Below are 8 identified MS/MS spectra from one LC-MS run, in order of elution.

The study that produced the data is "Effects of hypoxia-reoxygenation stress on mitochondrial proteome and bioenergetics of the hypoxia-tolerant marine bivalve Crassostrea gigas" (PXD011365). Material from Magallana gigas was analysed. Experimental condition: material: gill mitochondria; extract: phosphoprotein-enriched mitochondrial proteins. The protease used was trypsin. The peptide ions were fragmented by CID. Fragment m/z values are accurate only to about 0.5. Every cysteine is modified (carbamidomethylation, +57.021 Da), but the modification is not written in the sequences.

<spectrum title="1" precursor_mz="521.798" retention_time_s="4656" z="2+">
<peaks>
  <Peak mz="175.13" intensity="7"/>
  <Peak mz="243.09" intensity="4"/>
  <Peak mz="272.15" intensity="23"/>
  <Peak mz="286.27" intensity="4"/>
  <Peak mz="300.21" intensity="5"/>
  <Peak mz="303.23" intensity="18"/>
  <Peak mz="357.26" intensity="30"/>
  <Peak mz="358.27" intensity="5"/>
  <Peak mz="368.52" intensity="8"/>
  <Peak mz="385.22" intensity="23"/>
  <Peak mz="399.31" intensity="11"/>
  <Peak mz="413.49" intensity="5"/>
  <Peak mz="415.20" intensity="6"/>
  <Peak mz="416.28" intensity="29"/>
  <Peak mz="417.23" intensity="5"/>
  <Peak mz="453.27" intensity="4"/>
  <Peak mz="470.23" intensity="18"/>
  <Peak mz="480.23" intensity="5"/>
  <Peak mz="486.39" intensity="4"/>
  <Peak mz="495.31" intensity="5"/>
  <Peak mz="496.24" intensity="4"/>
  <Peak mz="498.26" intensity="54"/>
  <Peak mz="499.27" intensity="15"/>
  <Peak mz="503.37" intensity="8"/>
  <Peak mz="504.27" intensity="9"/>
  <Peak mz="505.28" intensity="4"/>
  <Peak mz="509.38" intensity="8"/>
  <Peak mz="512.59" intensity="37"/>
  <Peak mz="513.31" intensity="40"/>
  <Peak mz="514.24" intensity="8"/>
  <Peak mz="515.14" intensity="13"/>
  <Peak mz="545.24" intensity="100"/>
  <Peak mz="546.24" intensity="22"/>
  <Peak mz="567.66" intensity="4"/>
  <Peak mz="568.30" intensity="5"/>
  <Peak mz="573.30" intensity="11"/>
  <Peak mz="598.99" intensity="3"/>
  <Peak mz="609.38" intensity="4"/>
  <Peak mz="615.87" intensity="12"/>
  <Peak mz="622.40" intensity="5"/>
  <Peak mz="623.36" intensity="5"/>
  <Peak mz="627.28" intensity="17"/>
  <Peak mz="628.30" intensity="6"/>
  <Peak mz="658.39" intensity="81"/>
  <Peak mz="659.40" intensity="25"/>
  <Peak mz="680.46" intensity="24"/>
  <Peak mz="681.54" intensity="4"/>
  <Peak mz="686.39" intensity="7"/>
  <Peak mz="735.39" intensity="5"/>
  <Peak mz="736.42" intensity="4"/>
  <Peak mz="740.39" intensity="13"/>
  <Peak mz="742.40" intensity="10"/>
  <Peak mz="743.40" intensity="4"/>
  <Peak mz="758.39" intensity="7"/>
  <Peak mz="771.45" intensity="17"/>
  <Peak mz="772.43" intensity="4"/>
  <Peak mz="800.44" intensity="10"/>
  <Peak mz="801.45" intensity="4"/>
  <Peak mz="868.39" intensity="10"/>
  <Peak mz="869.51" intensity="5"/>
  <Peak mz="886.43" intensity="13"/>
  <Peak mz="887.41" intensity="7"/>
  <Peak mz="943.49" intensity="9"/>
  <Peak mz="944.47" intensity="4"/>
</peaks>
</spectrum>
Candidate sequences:
- VGDLLEIQR, very strong
Modifications: none | Formula: C45H79N13O15 | Monoisotopic mass: 1041.5819 Da | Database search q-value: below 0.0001 | Protein's organism: Magallana gigas | Precursor neutral mass: 1041.581 Da | Order not fixed by the main ion series: none
Annotation: y1 +R = 175.13, y2 +Q = 303.23, y3 +I = 416.28, y4 +E = 545.24, y5 +L = 658.39, y6 +L = 771.45, y7 +D = 886.43, y8 +G = 943.49, b3 +VGD = 272.15, b4 +L = 385.22, b5 +L = 498.26, b6 +E = 627.28, b7 +I = 740.39, b8 +Q = 868.39, y3-NH3 = 399.31, b5-H2O = 480.23, b6-H2O = 609.38, a5 = 470.23, precursor-H2O²⁺ = 512.59, y3+i = 417.23, b5+i = 499.27, y4+i = 546.24, b6+i = 628.30, y5+i = 659.40, y6+i = 772.43, y7+i = 887.41, y8+i = 944.47

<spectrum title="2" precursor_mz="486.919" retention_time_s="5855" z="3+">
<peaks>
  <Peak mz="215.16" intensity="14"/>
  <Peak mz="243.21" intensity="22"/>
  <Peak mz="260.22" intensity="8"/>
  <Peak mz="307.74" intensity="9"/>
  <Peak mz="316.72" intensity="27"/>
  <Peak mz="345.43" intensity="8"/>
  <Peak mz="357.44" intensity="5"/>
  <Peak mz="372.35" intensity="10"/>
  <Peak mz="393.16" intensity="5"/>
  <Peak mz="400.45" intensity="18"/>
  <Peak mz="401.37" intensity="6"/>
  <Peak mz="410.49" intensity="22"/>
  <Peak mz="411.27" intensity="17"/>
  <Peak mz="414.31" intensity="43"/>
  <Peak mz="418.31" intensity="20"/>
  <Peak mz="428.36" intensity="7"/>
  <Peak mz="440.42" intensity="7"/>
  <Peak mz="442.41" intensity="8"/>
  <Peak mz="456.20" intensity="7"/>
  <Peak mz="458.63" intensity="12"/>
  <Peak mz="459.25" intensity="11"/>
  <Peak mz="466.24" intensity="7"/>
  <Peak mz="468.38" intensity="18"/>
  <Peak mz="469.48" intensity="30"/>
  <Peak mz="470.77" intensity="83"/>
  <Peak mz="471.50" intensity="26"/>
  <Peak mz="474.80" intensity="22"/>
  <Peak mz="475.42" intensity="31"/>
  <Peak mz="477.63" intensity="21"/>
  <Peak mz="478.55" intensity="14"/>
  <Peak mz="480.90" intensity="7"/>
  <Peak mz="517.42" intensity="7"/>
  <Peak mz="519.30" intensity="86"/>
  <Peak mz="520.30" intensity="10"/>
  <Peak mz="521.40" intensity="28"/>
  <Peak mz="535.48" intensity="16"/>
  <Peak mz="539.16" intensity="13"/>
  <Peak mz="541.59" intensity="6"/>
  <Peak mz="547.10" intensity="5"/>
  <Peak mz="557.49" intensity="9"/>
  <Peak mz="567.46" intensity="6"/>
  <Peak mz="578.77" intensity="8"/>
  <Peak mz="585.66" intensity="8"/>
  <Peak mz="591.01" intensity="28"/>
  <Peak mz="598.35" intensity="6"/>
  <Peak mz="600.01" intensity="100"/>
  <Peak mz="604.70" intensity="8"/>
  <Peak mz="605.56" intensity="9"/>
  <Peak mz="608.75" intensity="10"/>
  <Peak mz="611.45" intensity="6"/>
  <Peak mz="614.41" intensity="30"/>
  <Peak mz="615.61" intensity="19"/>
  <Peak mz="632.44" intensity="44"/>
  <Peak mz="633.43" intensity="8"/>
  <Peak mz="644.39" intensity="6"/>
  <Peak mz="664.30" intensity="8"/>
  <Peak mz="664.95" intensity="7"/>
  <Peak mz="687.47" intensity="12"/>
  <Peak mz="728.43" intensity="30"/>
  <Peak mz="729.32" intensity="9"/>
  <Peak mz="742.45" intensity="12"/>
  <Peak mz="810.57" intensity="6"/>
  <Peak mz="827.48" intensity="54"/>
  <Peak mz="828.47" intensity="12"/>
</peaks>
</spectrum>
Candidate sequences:
- LEELENVLTENR, very strong
Modifications: none | Formula: C61H103N17O24 | Monoisotopic mass: 1457.7362 Da | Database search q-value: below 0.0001 | Precursor neutral mass: 1457.735 Da | Order not fixed by the main ion series: L1-E2, L4-E5, E10-R12
Annotation: y3 +ENR = 418.31, y4 +T = 519.30, y4²⁺ = 260.22, y5 +L = 632.44, y5²⁺ = 316.72, b2 +LE = 243.21, b3 +E = 372.35, b5 +LE = 614.41, b6 +N = 728.43, b7 +V = 827.48, b7²⁺ = 414.31, b8²⁺ +L = 470.77, b9²⁺ +T = 521.40, y10-H2O²⁺ = 600.01, a2 = 215.16, y4+i = 520.30, y5+i = 633.43, b6+i = 729.32, b7+i = 828.47

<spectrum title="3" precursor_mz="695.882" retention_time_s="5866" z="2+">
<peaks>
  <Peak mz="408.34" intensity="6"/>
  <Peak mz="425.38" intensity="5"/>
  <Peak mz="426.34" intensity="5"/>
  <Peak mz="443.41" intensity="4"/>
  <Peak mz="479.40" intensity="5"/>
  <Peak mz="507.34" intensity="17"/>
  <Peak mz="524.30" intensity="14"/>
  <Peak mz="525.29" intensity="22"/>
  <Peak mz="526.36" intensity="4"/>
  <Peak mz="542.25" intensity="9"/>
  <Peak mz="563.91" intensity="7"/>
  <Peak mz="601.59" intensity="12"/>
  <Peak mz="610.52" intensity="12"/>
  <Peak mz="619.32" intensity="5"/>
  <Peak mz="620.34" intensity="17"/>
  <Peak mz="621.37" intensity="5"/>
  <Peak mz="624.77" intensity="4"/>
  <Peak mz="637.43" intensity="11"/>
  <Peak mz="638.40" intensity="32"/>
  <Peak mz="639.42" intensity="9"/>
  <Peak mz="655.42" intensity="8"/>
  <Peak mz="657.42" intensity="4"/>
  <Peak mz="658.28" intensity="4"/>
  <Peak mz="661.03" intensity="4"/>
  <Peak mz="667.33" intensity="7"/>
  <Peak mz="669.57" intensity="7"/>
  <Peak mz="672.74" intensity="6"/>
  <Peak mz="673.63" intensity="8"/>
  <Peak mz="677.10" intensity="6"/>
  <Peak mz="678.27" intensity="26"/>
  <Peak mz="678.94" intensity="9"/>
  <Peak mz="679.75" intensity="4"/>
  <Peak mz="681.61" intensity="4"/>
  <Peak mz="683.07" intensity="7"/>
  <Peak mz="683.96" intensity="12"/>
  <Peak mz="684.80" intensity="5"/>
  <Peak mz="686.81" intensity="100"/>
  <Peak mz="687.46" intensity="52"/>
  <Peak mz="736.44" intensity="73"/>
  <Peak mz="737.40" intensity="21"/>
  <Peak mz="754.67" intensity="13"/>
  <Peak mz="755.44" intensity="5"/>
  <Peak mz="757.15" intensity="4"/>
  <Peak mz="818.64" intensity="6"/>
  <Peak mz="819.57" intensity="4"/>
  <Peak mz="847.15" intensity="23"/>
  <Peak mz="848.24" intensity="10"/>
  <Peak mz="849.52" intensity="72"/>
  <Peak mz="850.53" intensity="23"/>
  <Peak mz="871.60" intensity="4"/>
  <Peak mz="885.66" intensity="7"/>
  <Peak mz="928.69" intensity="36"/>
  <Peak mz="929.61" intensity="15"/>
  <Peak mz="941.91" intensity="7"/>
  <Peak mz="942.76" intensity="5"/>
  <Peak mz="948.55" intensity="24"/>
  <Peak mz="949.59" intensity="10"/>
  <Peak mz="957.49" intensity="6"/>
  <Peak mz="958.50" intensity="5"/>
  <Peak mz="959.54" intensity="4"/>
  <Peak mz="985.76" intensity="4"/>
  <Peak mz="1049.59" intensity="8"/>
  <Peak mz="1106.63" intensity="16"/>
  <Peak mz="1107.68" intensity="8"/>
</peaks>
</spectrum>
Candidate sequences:
- GNLGTVLPEYLSK, very strong
Modifications: none | Formula: C63H103N15O20 | Monoisotopic mass: 1389.7504 Da | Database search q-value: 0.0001 | Precursor neutral mass: 1389.749 Da | Order not fixed by the main ion series: G1-N2, P8-K13
Annotation: y6 = 736.44, y7 +L = 849.52, y8 +V = 948.55, y9 +T = 1049.59, y10 +G = 1106.63, y11²⁺ +L = 610.52, b6 = 542.25, b7 +L = 655.42, b6-H2O = 524.30, b7-H2O = 637.43, b7-NH3 = 638.40, b6-NH3 or y9²⁺ = 525.29, precursor-H2O²⁺ = 686.81, y6+i = 737.40, y7+i = 850.53, y8+i = 949.59, y10+i = 1107.68

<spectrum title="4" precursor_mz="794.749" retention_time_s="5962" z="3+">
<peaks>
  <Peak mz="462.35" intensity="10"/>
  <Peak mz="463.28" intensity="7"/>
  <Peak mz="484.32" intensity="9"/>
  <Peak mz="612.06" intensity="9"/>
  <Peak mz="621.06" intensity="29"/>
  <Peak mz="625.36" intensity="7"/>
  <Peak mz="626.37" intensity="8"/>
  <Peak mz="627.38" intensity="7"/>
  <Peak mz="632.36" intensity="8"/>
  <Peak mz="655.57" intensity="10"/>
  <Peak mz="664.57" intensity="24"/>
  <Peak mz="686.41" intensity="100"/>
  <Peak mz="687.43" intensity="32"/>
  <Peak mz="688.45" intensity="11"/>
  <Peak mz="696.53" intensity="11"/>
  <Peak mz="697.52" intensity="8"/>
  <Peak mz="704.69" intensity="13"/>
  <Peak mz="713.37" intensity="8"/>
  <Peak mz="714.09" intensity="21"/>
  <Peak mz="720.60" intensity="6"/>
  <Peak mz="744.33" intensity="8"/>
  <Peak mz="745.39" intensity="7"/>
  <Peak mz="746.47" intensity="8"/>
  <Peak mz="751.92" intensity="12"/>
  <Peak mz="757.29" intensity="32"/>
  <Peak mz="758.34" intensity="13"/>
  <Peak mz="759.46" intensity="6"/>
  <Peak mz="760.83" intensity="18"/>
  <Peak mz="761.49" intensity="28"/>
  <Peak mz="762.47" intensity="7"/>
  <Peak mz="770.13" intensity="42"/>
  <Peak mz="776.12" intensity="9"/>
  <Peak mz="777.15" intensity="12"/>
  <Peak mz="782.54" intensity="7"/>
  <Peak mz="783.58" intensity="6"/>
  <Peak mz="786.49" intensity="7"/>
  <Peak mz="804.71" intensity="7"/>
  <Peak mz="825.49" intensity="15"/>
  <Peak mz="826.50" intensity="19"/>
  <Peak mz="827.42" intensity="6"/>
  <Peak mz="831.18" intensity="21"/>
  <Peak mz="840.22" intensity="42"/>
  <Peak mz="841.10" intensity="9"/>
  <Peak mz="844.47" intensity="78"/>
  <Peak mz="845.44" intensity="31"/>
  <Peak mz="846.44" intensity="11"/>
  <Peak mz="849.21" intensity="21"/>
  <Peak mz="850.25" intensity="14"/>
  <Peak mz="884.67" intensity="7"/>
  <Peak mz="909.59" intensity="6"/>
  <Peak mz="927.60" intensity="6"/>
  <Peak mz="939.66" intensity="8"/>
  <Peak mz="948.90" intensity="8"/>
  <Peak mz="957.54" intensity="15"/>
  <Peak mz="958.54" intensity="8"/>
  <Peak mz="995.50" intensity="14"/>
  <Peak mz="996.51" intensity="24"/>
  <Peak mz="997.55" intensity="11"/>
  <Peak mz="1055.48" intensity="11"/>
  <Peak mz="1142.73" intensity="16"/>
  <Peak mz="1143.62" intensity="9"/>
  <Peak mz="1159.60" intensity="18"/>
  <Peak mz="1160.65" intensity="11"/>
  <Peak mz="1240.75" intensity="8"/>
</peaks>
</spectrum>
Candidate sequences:
- KPLTWQTTVSPDAISAPGLEDR, strong
Modifications: none | Formula: C105H168N28O35 | Monoisotopic mass: 2381.2227 Da | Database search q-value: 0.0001 | Precursor neutral mass: 2381.225 Da | Order not fixed by the main ion series: K1-W5, Q6-T8, P11-A13, P17-R22
Annotation: y6 = 686.41, y7 +A = 757.29, y8 +S = 844.47, y9 +I = 957.54, y12 +PDA = 1240.75, y12²⁺ = 621.06, y13²⁺ +S = 664.57, y14²⁺ +V = 714.09, b5 = 626.37, b10 = 1142.73, b13²⁺ +PDA = 713.37, b14²⁺ +I = 770.13, b16²⁺ +SA = 849.21, y8-H2O = 826.50, b16-H2O²⁺ = 840.22, y6+i = 687.43, y7+i = 758.34, y8+i = 845.44, y9+i = 958.54

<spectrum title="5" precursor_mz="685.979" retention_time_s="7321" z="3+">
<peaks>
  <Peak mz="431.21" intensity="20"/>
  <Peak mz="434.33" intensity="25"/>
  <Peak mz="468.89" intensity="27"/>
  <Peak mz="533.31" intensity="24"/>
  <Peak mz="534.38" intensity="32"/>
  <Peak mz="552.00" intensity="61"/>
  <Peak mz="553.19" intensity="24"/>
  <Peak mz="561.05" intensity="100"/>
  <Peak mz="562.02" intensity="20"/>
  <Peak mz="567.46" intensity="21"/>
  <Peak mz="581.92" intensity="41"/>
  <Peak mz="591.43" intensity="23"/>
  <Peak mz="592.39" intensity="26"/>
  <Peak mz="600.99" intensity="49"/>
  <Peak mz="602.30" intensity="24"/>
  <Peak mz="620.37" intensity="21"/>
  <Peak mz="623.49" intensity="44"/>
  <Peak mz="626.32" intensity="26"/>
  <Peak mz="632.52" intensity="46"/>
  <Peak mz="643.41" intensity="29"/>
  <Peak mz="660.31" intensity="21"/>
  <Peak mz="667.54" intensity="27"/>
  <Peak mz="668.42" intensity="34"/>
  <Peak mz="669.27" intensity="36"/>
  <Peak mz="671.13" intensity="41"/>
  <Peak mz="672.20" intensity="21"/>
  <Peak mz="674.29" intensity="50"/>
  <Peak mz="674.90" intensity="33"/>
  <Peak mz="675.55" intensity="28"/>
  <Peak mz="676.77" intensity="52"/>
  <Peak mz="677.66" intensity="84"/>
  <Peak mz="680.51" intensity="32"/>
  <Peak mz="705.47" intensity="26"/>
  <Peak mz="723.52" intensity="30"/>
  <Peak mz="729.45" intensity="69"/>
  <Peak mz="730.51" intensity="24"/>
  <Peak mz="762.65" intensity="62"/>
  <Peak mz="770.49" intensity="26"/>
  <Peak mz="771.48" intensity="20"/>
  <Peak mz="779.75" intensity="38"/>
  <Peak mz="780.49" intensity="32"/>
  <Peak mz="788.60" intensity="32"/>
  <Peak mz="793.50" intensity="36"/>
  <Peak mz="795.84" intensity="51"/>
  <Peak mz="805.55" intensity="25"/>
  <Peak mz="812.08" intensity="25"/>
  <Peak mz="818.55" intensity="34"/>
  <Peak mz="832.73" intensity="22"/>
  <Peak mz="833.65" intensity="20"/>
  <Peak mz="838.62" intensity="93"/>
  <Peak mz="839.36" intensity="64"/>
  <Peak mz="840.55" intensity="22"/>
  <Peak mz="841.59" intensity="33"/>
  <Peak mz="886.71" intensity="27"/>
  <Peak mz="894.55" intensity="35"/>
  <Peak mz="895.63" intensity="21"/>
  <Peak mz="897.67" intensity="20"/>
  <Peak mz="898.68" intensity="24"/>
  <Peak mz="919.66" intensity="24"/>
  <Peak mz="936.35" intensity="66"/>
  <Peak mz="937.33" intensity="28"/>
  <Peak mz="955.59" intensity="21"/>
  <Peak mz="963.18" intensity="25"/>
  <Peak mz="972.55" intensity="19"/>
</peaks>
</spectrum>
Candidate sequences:
- MSCGHFTDPETLFVWTK, very strong
Modifications: only the fixed ones | Formula: C93H134N22O27S2 | Monoisotopic mass: 2054.9230 Da | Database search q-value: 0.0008 | Protein's organism: Magallana gigas | Precursor neutral mass: 2054.915 Da | Order not fixed by the main ion series: G4-F6, T7-D8, P9-E10, W15-T16
Annotation: y3 +WTK = 434.33, y4 +V = 533.31, y5 +F = 680.51, y6 +L = 793.50, y7 +T = 894.55, y9²⁺ +PE = 561.05, y11²⁺ +TD = 669.27, y14²⁺ +GHF = 839.36, y15²⁺ +C = 919.66, y16²⁺ +S = 963.18, b8 = 936.35, b8²⁺ = 468.89, b10²⁺ +PE = 581.92, b11²⁺ +T = 632.52, b13²⁺ +LF = 762.65, b14²⁺ +V = 812.08, b16²⁺ +WT = 955.59, y7+i = 895.63, b8+i = 937.33

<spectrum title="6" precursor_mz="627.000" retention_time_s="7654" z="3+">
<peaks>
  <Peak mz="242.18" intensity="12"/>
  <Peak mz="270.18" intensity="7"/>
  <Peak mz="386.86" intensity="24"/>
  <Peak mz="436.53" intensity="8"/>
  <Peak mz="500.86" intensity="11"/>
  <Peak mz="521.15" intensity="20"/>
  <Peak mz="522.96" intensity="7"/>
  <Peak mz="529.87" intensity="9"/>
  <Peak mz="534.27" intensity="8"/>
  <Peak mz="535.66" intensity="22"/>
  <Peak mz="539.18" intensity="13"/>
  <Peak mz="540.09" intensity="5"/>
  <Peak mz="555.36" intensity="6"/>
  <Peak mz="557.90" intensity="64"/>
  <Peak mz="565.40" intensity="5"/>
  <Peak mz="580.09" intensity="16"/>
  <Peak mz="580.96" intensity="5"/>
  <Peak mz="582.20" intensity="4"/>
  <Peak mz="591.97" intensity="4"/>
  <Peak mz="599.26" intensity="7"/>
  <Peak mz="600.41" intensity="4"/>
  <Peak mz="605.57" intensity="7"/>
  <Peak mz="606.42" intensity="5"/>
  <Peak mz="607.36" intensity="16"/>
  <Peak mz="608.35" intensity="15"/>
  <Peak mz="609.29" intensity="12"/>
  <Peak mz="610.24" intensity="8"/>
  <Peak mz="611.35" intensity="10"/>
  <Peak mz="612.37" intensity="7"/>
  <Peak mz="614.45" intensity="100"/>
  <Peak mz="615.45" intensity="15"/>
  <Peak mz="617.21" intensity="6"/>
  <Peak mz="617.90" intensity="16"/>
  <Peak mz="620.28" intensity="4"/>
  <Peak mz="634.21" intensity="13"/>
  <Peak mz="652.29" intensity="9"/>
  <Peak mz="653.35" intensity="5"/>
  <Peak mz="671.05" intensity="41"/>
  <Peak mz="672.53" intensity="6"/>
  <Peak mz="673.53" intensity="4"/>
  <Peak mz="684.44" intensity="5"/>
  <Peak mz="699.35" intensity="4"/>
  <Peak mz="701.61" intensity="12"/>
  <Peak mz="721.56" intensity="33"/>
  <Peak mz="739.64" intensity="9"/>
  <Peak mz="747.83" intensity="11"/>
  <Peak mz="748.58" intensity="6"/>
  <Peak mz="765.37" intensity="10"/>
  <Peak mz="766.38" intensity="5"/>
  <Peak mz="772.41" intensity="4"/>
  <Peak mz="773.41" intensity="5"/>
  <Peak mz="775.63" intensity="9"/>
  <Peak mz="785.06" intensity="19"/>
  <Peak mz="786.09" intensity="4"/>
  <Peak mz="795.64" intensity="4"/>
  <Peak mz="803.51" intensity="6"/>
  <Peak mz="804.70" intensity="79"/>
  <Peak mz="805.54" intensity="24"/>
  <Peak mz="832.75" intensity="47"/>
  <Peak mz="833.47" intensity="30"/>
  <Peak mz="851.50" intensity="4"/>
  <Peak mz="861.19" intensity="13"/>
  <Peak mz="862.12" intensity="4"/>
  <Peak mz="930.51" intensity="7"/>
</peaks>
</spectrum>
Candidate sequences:
- (-17.03)-QYYTLLNEVPLHLHR, very strong
Modifications: cyclisation to pyroglutamate on the N-terminus | Formula: C88H131N23O23 | Monoisotopic mass: 1877.9788 Da | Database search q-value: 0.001 | Precursor neutral mass: 1877.978 Da | Order not fixed by the main ion series: Q1-Y3, P10-R15
Annotation: y6 = 772.41, y6²⁺ = 386.86, y7²⁺ +V = 436.53, y8²⁺ +E = 500.86, y9²⁺ +N = 557.90, y10²⁺ +L = 614.45, y11²⁺ +L = 671.05, y12²⁺ +T = 721.56, b4 = 539.18, b5 +L = 652.29, b6 +L = 765.37, b4-H2O = 521.15, b5-H2O = 634.21, b13-H2O²⁺ = 775.63, b4+i = 540.09, b5+i = 653.35, b6+i = 766.38

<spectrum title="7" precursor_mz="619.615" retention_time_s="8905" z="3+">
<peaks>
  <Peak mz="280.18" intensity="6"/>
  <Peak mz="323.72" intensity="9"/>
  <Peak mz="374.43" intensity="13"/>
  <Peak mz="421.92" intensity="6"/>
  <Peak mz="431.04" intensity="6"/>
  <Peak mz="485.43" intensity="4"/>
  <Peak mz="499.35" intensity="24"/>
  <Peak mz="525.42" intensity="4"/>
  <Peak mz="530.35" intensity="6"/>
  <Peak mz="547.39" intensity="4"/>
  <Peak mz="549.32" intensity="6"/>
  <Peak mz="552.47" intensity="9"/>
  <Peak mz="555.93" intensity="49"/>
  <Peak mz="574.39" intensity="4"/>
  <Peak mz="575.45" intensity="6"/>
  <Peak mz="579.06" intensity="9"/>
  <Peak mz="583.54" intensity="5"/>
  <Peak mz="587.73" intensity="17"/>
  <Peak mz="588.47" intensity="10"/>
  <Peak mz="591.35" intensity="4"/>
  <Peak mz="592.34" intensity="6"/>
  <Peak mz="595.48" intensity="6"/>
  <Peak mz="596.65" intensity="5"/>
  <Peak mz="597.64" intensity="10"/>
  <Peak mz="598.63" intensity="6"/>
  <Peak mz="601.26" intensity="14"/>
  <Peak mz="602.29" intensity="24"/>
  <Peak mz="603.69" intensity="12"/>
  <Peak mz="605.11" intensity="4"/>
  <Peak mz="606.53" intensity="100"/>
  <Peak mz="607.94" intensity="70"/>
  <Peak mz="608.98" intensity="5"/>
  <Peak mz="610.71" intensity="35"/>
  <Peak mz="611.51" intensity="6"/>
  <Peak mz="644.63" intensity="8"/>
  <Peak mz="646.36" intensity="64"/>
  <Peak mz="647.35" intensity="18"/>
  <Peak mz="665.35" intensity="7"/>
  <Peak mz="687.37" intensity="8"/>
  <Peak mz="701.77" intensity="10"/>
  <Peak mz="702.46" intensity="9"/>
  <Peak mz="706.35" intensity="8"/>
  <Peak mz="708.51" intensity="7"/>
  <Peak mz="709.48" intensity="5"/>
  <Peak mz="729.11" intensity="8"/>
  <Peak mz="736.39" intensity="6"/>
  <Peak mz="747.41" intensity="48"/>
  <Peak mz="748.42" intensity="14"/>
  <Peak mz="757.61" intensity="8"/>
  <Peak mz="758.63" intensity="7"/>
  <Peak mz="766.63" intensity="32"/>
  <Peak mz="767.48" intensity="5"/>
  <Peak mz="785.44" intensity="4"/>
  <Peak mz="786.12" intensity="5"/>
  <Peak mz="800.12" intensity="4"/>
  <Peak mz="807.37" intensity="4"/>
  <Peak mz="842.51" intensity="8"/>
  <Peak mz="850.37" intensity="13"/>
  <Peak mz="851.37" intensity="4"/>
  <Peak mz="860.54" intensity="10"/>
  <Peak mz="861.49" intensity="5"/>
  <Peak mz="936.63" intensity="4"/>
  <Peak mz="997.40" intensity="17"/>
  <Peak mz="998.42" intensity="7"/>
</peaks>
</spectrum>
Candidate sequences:
- CFEDIANFLTPDMQR, very strong
Modifications: only the fixed ones | Formula: C80H121N21O26S2 | Monoisotopic mass: 1855.8233 Da | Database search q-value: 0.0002 | Precursor neutral mass: 1855.823 Da | Order not fixed by the main ion series: C1-I5, D12-R15
Annotation: y4 = 549.32, y5 +P = 646.36, y5²⁺ = 323.72, y6 +T = 747.41, y6²⁺ = 374.43, y7 +L = 860.54, b5 = 665.35, b6 +A = 736.39, b7 +N = 850.37, b8 +F = 997.40, b8²⁺ = 499.35, b9²⁺ +L = 555.93, b10²⁺ +T = 606.53, y9-H2O²⁺ = 552.47, y13-H2O²⁺ = 766.63, a2 = 280.18, y6+i = 748.42, b7+i = 851.37, y7+i = 861.49, b8+i = 998.42

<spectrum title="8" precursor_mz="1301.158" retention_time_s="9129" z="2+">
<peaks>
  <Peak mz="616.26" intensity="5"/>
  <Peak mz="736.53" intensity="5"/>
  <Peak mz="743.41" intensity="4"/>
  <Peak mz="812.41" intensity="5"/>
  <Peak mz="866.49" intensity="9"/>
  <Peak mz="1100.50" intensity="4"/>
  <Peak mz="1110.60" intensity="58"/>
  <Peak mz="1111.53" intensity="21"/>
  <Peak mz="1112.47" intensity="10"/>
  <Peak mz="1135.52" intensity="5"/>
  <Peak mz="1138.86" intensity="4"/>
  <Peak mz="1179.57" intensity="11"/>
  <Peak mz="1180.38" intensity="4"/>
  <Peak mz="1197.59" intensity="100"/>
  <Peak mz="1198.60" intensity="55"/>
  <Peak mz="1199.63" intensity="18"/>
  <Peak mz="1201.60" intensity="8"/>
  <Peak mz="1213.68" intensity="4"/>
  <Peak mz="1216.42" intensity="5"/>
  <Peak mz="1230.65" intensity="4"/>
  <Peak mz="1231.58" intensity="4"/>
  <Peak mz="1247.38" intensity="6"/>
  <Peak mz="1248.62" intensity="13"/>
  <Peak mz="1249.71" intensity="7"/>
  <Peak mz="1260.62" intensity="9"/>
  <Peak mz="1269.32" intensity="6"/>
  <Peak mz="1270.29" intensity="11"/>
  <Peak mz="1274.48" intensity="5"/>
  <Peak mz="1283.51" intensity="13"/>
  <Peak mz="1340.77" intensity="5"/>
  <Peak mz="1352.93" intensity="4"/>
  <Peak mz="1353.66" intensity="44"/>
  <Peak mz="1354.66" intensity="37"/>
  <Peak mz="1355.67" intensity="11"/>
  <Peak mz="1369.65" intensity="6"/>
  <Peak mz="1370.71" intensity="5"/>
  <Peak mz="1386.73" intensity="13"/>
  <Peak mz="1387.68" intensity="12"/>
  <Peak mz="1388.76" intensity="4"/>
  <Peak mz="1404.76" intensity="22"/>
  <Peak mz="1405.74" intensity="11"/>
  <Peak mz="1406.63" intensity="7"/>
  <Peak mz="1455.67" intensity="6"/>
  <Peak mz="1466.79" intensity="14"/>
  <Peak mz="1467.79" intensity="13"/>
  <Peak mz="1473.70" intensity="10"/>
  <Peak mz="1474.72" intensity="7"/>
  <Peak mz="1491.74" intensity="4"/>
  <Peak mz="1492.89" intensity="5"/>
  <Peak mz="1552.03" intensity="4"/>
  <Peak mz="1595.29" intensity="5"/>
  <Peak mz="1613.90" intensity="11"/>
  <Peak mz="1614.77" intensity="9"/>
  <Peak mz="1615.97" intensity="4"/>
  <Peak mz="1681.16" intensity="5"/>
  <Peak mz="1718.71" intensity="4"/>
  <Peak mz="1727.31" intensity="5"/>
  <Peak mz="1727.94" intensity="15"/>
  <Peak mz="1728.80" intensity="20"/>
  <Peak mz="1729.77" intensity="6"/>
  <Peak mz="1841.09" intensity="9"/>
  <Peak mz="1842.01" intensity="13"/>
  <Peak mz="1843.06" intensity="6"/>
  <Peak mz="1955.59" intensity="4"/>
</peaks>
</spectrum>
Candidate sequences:
- VGSSESTLLNM(+15.99)LGVSPFSYGLAVEK, strong
Modifications: oxidation on M11 | Formula: C115H185N27O39S | Monoisotopic mass: 2600.3044 Da | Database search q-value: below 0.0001 | Precursor neutral mass: 2600.301 Da | Order not fixed by the main ion series: V1-L8, G13-V14, P16-F17, S18-Y19, G20-K25
Annotation: y6 = 616.26, y8 +SY = 866.49, y10 +PF = 1110.60, y11 +S = 1197.59, y13 +GV = 1353.66, y14 +L = 1466.79, y15 +M(+15.99) = 1613.90, y16 +N = 1727.94, y17 +L = 1841.09, b11 = 1135.52, b12 +L = 1248.62, b14 +GV = 1404.76, b15 +S = 1491.74, b8-H2O = 743.41, b12-H2O = 1230.65, b14-H2O = 1386.73, b15-H2O = 1473.70, y11-H2O or y22²⁺ = 1179.57, y10+i = 1111.53, y11+i = 1198.60, b12+i = 1249.71, y13+i = 1354.66, b14+i = 1405.74, y14+i = 1467.79, y15+i = 1614.77, y16+i = 1728.80